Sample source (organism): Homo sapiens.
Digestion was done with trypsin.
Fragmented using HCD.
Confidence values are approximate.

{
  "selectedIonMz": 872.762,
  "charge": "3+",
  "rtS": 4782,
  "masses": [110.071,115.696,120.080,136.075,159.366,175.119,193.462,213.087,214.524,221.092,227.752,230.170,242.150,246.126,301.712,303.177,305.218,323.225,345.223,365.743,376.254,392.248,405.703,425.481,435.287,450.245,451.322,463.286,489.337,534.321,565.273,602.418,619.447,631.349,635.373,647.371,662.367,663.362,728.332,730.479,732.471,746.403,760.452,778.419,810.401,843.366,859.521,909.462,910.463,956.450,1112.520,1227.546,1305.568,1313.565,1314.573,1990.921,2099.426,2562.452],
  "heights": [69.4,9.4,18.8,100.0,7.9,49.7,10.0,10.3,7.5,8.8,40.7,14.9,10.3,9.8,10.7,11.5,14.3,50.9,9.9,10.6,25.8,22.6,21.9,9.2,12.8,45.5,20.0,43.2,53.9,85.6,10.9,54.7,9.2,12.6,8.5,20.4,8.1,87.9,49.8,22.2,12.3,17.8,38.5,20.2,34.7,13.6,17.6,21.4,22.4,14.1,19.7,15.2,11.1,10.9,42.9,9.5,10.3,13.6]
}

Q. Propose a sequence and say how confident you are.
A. (tmtpro)-AILQENGC(cam)LSDSDMFSQAGLR
Match probability: 99%

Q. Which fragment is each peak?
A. Imm-F 120.080, y1 175.119, internal-AGL 242.150, y3 345.223, b1 376.254, b2 489.337, b3 602.418, y6 631.349, b4 730.479, y7 778.419, b5 859.521, y8 909.462, y8 13C 910.463, y20-NH3++ 1112.520, y12 1313.565

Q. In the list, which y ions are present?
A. y1, y3, y6, y7, y8 and y12.

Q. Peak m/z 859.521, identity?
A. For m/z 859.521, the assignment is b5: the first 5 residues (AILQE), charge 1+.